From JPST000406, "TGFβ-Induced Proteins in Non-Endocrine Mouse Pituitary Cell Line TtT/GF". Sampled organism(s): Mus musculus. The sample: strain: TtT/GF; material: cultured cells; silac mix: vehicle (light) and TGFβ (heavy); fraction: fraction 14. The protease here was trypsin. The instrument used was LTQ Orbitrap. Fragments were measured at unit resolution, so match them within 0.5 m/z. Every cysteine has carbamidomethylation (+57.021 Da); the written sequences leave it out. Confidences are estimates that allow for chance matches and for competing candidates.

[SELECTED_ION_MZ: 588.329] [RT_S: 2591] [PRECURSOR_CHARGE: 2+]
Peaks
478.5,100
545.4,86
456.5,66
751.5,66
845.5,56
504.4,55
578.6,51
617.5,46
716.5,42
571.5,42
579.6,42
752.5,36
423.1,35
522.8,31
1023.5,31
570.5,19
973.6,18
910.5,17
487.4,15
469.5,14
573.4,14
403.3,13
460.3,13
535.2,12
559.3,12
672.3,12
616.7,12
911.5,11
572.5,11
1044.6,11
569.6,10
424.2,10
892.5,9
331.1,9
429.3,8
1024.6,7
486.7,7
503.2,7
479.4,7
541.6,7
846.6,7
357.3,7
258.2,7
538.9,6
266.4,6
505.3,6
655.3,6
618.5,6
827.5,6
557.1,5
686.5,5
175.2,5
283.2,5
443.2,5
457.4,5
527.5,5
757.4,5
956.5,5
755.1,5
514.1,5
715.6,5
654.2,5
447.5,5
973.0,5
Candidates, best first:
- MAQEVLTHLK[+6.0201] (confidence 0.99)
PTMs: a heavy SILAC label on K10 | Molecular formula: C45[13C]6H88N14O15S | Cleavages seen: 9 of 9 | Source protein: Exportin-1 (Xpo1, Q6P5F9) | Residues: 45-54 | Stretches of unproven order: none
Ions assigned:
m/z 175.2: a(2)
m/z 266.4: y(2)
m/z 331.1: b(3)
m/z 403.3: y(3)
m/z 443.2: b(4)-NH3
m/z 460.3: b(4)
m/z 487.4: y(8)++ or y(4)-NH3
m/z 504.4: y(4)
m/z 505.3: y(4) 13C
m/z 522.8: y(9)++
m/z 559.3: b(5)
m/z 617.5: y(5)
m/z 618.5: y(5) 13C
m/z 655.3: b(6)-NH3
m/z 672.3: b(6)
m/z 716.5: y(6)
m/z 827.5: y(7)-H2O
m/z 845.5: y(7)
m/z 846.6: y(7) 13C
m/z 892.5: b(8)-H2O
m/z 910.5: b(8)
m/z 911.5: b(8) 13C
m/z 973.6: y(8)
m/z 1023.5: b(9)
m/z 1024.6: b(9) 13C
m/z 1044.6: y(9)